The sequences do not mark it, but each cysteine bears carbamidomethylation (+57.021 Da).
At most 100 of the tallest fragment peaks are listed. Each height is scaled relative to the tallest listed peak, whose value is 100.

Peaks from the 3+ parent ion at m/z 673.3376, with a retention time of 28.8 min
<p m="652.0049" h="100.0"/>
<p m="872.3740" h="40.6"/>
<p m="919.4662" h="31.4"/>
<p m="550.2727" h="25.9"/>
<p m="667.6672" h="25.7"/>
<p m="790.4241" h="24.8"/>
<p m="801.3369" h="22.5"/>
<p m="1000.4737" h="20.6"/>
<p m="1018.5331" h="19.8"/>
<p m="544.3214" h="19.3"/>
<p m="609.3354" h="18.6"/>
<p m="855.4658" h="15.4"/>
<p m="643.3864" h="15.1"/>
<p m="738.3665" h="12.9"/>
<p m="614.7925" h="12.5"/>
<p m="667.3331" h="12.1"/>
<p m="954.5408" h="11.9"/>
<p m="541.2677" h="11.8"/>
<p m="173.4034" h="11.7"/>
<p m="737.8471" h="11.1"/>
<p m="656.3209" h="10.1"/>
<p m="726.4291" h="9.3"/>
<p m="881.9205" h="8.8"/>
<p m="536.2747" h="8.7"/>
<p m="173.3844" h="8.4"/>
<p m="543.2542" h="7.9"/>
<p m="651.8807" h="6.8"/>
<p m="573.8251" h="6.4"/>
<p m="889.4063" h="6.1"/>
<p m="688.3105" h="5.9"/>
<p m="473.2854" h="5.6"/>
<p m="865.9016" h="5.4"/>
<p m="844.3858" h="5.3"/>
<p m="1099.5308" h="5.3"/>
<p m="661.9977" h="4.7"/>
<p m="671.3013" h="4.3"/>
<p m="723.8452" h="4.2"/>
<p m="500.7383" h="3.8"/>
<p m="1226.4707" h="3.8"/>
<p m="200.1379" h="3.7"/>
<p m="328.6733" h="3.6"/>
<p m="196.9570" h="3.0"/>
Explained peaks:
m/z 473.29: y4
m/z 544.32: y5
m/z 643.39: y6
m/z 790.42: y7
m/z 919.47: y8
m/z 1018.53: y9
m/z 573.83: y10(2+)
m/z 609.34: y11(2+)
m/z 881.92: y16(2+)
m/z 543.25: b5
m/z 801.34: b7
m/z 872.37: b8
m/z 1000.47: b9
m/z 500.74: b9(2+)
m/z 1099.53: b10
m/z 550.27: b10(2+)
m/z 614.79: b11(2+)
m/z 688.31: b12(2+)
m/z 737.85: b13(2+)
m/z 865.90: b16(2+)
m/z 726.43: y7-CH4SO
m/z 855.47: y8-CH4SO
m/z 954.54: y9-CH4SO
m/z 541.27: b10-H2O(2+)
m/z 652.00: precursor-CH4SO(3+)
m/z 667.33: precursor-H2O(3+)
m/z 667.67: precursor-NH3(3+)
m/z 200.14: int(AK)
Match: VRDGDEEAKVEM(ox)VAANLR
Conf.: 0.99
Calculated monoisotopic mass: 2016.9899 Da | Share of listed intensity explained: 84% | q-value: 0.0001 | Source protein: RNA polymerase sigma factor SigA (sigA, A0A0D8FTL8) | Position in protein: 63-80 | Organism: Ferrimicrobium acidiphilum | Order not fixed by the main ion series: V1-R2, D3-D5, A15-N16, L17-R18

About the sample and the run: Material from Ferrimicrobium acidiphilum DSM 19497 was analysed. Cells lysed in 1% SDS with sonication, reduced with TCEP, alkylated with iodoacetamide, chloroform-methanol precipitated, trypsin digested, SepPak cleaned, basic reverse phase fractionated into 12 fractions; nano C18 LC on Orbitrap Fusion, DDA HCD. Sample conditions: run type: fraction series; strain: DSM 19497; material: cells; fraction: basic reverse phase fraction 05. The protease here was trypsin. How were the spectra acquired? On Orbitrap Fusion, using HCD.